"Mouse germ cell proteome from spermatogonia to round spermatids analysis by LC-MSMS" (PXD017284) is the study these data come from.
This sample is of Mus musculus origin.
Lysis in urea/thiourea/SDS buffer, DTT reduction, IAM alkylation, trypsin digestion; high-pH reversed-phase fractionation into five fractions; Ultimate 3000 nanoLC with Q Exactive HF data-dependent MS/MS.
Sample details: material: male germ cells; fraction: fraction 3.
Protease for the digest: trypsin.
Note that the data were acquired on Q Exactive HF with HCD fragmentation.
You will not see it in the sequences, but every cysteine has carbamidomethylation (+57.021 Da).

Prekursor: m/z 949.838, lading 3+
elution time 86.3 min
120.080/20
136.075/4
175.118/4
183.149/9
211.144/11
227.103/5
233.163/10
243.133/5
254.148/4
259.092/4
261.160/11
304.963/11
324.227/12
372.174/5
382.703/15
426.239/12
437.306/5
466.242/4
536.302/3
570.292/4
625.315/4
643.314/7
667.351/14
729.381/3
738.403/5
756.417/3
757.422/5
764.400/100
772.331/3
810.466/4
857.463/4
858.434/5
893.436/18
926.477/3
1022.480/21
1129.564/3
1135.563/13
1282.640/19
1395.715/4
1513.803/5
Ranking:
#1 ATVEELLTSGQPLLIFLEEPPGSPGPR (very high)
Modifications: none
Chemical formula: C129H207N31O41
Explained intensity: 89%
Bond coverage: 14 of 26
Source protein: Glycerol-3-phosphate acyltransferase 2, mitochondrial (Gpat2, Q14DK4)
Location: 273-299
Peak labels: 120.080: Imm-F | 175.118: y1 | 183.149: int PL-CO | 211.144: int PL | 227.103: int EP | 233.163: int IF-CO | 243.133: int EL | 254.148: b3-H2O | 259.092: int EE | 261.160: int IF | 324.227: int PLL | 372.174: int EEL | 382.703: y8^2+ | 426.239: y4 | 437.306: int PLLI | 570.292: y6 | 625.315: b6-H2O | 643.314: b6 | 667.351: y7 | 738.403: b7-H2O | 756.417: b7 | 764.400: y8 | 857.463: b8 | 893.436: y9 | 926.477: b9-H2O | 1022.480: y10 | 1129.564: b11 | 1135.563: y11 | 1282.640: y12 | 1395.715: y13